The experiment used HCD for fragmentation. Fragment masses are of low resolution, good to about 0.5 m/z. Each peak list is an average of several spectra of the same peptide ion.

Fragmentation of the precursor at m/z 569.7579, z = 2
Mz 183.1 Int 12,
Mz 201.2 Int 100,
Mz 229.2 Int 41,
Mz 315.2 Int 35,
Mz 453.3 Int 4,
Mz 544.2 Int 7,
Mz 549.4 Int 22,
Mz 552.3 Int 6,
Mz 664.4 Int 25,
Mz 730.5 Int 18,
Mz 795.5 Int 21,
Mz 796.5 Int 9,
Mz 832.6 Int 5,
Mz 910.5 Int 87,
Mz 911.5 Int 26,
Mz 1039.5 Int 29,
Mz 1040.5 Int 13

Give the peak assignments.
315.2: y3, 549.4: y5, 664.4: y6, 795.5: y7, 910.5: y8, 1039.5: y9, 229.2: b2, 201.2: a2, 796.5: y7 M+1, 911.5: y8 M+1, 1040.5: y9 M+1

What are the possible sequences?
* VEDMDAYAPK | almost certain, 99%

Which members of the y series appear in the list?
y3, y5, y6, y7, y8 and y9.

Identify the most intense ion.
m/z 201.2: a2, the first 2 residues (VE), charge 1+, minus CO.